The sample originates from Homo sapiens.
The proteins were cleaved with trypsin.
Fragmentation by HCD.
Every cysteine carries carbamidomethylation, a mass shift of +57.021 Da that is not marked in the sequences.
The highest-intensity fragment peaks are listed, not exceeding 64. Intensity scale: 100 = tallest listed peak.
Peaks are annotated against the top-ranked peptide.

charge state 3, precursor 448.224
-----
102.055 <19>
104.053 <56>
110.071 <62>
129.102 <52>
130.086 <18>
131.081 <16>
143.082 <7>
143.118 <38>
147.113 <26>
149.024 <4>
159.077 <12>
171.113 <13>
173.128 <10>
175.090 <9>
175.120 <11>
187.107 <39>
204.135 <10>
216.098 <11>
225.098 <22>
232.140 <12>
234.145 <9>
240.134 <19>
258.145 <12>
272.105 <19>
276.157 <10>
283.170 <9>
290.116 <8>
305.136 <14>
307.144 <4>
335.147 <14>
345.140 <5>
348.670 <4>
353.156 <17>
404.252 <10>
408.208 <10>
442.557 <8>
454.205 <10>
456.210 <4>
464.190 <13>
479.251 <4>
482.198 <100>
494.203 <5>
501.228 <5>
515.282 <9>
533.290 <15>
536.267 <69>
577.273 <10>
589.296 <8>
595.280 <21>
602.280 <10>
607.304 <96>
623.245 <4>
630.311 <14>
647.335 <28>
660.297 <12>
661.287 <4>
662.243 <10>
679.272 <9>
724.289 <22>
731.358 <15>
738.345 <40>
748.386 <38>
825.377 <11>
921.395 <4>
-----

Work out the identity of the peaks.
- 102.055: imm E
- 110.071: imm H
- 129.102: y(1)-H2O
- 130.086: y(1)-NH3
- 147.113: y(1)
- 225.098: b(2)
- 258.145: y(2)-H2O
- 276.157: y(2)
- 335.147: b(3)-H2O
- 345.140: int(SQE)
- 348.670: b(6)++
- 353.156: b(3)
- 404.252: y(3)
- 442.557: prec-NH3+++
- 454.205: a(4)
- 464.190: b(4)-H2O
- 482.198: b(4)
- 501.228: int(NEKE)
- 515.282: y(4)-H2O
- 533.290: y(4)
- 577.273: b(5)-H2O
- 595.280: b(5)
- 630.311: y(5)-NH3
- 647.335: y(5)
- 731.358: y(6)-NH3
- 748.386: y(6)
- 921.395: b(8)-H2O

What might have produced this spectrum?
HSQELTNEKEK
Reliability: 0.99
Likely interfering peptide: ASMAGASSSK, 2+, precursor 448.71. Ions: b(2) 159.077, y(2) 234.145, b(3) 290.116, y(4) 408.208, y(6) 536.267, y(7) 607.304, y(8) 738.345, y(9) 825.377